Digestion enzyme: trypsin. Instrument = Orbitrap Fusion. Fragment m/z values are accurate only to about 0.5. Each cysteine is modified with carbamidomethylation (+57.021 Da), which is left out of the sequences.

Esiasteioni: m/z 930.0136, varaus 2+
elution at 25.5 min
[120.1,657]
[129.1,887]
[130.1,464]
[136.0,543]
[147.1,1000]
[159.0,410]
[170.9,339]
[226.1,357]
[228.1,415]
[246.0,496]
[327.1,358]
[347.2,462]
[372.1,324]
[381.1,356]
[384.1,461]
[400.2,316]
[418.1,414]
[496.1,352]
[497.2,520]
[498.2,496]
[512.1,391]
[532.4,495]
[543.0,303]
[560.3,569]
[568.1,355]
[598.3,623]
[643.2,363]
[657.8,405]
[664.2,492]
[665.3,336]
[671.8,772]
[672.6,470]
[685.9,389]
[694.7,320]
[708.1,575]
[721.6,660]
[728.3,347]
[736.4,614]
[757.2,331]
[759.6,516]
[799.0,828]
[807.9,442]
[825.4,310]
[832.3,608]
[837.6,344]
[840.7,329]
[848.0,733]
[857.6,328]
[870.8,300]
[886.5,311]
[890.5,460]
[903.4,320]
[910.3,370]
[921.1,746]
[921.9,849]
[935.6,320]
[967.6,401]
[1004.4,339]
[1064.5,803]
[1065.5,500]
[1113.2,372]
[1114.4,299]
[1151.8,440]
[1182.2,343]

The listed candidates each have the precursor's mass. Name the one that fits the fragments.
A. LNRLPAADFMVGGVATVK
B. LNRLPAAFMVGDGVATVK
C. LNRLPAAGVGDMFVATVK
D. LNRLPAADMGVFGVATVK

LNRLPAAGVGDMFVATVK, choice C.

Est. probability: 99%
Annotated peaks: 120.1 Imm-F | 147.1 y1 | 228.1 b2 | 246.0 y2 | 347.2 y3 | 384.1 b3 | 418.1 y4 | 497.2 b4 | 664.2 y6 | 736.4 b7 | 910.3 y8 | 921.1 precursor-H2O^2+ | 967.6 y9 | 1064.5 b11 | 1065.5 b11 13C